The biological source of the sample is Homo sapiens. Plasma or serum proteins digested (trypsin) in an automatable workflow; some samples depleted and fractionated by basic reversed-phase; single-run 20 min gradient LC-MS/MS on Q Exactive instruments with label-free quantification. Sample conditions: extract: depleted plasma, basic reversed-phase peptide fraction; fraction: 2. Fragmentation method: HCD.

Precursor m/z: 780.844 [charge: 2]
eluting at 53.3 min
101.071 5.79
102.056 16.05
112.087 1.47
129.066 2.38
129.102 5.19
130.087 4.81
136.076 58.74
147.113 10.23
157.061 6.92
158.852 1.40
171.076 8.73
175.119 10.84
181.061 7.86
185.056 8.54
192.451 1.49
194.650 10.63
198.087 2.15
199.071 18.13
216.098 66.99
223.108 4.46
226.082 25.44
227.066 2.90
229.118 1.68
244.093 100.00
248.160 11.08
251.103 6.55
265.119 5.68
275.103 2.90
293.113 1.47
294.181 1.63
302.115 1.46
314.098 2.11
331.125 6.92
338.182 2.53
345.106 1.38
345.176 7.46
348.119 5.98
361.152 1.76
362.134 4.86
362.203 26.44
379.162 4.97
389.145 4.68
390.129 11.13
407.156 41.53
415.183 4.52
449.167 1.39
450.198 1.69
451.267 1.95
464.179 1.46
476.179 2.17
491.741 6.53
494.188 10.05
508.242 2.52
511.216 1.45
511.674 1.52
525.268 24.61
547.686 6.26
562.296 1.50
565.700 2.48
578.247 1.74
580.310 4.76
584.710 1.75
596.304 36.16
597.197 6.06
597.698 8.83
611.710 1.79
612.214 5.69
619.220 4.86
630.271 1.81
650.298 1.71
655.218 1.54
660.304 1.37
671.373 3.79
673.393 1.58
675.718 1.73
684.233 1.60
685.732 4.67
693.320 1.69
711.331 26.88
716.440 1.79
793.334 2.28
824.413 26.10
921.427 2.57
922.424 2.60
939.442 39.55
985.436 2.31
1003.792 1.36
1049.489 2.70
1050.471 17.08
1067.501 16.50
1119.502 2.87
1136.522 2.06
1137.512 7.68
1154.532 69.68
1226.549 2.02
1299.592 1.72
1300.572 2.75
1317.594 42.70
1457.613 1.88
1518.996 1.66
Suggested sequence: NEYSQDLDAYNTK (very strong, 99%)
PTMs: none
Formula: C66H97N17O27
Calculated mass: 1559.6740 Da
Intensity explained: 80%
Bond coverage: 11 of 12
From protein: Apolipoprotein B-100 (APOB, P04114)
Protein's organism: Homo sapiens
Identified fragments:
101.071 imm Q
102.056 imm E
129.102 y(1)-H2O
130.087 y(1)-NH3
136.076 imm Y
147.113 y(1)
216.098 a(2)
223.108 internal-YS-CO
226.082 b(2)-H2O
227.066 b(2)-NH3
229.118 internal-DL
244.093 b(2)
248.160 y(2)
251.103 internal-YS
265.119 internal-EY-CO
275.103 internal-EY-H2O
293.113 internal-EY
331.125 internal-SQD
345.176 y(3)-NH3
362.203 y(3)
379.162 a(3)
389.145 b(3)-H2O
390.129 b(3)-NH3
407.156 b(3)
415.183 internal-DLDA
450.198 internal-AYNT
464.179 internal-DAYN
476.179 b(4)-H2O
494.188 b(4)
508.242 y(4)-NH3
525.268 y(4)
596.304 y(5)
650.298 y(11)-H2O++
693.320 y(6)-H2O
711.331 y(6)
824.413 y(7)
921.427 y(8)-H2O
922.424 y(8)-H2O 13C
939.442 y(8)
1049.489 y(9)-H2O
1050.471 y(9)-NH3
1067.501 y(9)
1136.522 y(10)-H2O
1137.512 y(10)-NH3
1154.532 y(10)
1299.592 y(11)-H2O
1300.572 y(11)-NH3
1317.594 y(11)